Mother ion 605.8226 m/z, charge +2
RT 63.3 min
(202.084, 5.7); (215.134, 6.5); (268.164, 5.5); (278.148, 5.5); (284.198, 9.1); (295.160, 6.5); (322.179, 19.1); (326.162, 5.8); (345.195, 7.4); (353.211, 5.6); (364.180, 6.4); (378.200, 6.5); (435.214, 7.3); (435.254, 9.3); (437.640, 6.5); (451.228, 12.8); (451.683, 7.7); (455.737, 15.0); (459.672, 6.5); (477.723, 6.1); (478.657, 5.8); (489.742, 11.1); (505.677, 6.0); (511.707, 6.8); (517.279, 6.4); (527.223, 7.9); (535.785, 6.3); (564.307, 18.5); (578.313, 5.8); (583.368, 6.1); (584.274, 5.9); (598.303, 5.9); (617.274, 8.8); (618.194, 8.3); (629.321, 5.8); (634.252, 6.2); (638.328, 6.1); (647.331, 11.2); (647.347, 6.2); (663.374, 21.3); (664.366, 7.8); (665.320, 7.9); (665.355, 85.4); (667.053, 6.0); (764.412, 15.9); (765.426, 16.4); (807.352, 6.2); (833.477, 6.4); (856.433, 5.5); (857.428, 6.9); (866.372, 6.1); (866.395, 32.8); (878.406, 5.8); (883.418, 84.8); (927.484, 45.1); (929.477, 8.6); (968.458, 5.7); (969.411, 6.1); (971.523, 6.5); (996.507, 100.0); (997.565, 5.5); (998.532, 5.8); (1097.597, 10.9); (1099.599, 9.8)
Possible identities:
- TLLW[Dioxidation]TELFR [90%]
Mods: dioxidation on W4; Chemical formula: C57H87N13O16; Precursor error: -7.2 ppm; Matched intensity: 46%; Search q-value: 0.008; Order taken from the database: T1-L2, E6-L7, F8-R9
Peak assignments:
(202.084, 5.7) (none); (215.134, 6.5) (b2); (268.164, 5.5) (none); (278.148, 5.5) (none); (284.198, 9.1) (none); (295.160, 6.5) (none); (322.179, 19.1) (y2); (326.162, 5.8) (none); (345.195, 7.4) (none); (353.211, 5.6) (none); (364.180, 6.4) (none); (378.200, 6.5) (none); (435.214, 7.3) (none); (435.254, 9.3) (none); (437.640, 6.5) (none); (451.228, 12.8) (none); (451.683, 7.7) (none); (455.737, 15.0) (none); (459.672, 6.5) (none); (477.723, 6.1) (none); (478.657, 5.8) (none); (489.742, 11.1) (y7-18(2+)); (505.677, 6.0) (none); (511.707, 6.8) (none); (517.279, 6.4) (none); (527.223, 7.9) (none); (535.785, 6.3) (none); (564.307, 18.5) (y4); (578.313, 5.8) (none); (583.368, 6.1) (none); (584.274, 5.9) (none); (598.303, 5.9) (none); (617.274, 8.8) (none); (618.194, 8.3) (none); (629.321, 5.8) (b5-18); (634.252, 6.2) (none); (638.328, 6.1) (none); (647.331, 11.2) (b5); (647.347, 6.2) (y5-18); (663.374, 21.3) (none); (664.366, 7.8) (none); (665.320, 7.9) (none); (665.355, 85.4) (y5); (667.053, 6.0) (none); (764.412, 15.9) (none); (765.426, 16.4) (none); (807.352, 6.2) (none); (833.477, 6.4) (none); (856.433, 5.5) (none); (857.428, 6.9) (none); (866.372, 6.1) (none); (866.395, 32.8) (y6-17); (878.406, 5.8) (none); (883.418, 84.8) (y6); (927.484, 45.1) (none); (929.477, 8.6) (none); (968.458, 5.7) (none); (969.411, 6.1) (none); (971.523, 6.5) (none); (996.507, 100.0) (y7); (997.565, 5.5) (none); (998.532, 5.8) (none); (1097.597, 10.9) (none); (1099.599, 9.8) (none)

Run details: Sample conditions: organism: Macaca fascicularis; material: sperm. The digestion used trypsin. Instrument | timsTOF Pro.